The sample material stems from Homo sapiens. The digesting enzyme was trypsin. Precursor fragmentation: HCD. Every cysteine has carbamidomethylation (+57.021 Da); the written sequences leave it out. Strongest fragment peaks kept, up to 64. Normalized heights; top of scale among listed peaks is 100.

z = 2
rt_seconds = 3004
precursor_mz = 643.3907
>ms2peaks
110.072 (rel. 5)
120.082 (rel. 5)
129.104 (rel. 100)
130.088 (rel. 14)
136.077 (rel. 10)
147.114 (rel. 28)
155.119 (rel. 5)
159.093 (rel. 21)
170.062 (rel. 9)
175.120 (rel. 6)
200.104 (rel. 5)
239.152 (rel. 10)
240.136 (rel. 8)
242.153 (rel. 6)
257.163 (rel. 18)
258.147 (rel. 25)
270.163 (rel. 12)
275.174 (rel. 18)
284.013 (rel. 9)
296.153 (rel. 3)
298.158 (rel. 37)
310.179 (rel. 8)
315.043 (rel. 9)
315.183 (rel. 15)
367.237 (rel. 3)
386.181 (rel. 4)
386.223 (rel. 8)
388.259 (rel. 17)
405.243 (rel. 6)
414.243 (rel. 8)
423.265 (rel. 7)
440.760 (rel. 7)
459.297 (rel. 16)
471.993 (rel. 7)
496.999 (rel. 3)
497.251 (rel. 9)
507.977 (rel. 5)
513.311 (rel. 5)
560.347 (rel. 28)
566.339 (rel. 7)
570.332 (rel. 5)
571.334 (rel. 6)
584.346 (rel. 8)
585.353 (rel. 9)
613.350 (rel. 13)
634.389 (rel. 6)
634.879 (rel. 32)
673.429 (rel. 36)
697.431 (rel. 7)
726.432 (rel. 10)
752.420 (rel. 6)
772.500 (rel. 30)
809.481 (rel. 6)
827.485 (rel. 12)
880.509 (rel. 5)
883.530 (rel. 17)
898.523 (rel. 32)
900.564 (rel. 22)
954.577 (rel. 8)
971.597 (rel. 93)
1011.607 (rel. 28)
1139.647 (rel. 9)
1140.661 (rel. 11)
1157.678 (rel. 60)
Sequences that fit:
* KWAQVLTALQK: 0.99
PTMs: none
Elemental formula: C60H100N16O15
Theoretical neutral mass: 1284.7554 Da
Mass error: +8.9 ppm
Backbone bonds with an ion: 10 of 10
Protein: TBC1 domain family member 14 (TBC1D14, Q9P2M4)
Observed mass: 1284.767 Da
Stretches of unproven order: none
Explained peaks:
129.10: y(1)-H2O
130.09: y(1)-NH3
147.11: y(1)
159.09: imm. W
200.10: AQ internal
242.15: LQ internal
257.16: y(2)-H2O
258.15: y(2)-NH3
275.17: y(2)
298.16: b(2)-NH3
315.18: b(2)
386.22: b(3)
388.26: y(3)
405.24: b(7)-H2O 2+
414.24: b(7) 2+
440.76: b(8)-H2O 2+
459.30: y(4)
497.25: b(4)-NH3
560.35: y(5)
570.33: b(10) 2+
585.35: a(5)
613.35: b(5)
634.39: parent-H2O 2+
634.88: parent-NH3 2+
673.43: y(6)
726.43: b(6)
772.50: y(7)
809.48: b(7)-H2O
827.49: b(7)
880.51: b(8)-H2O
883.53: y(8)-NH3
898.52: b(8)
900.56: y(8)
954.58: y(9)-NH3
971.60: y(9)
1011.61: b(9)
1140.66: y(10)-NH3
1157.68: y(10)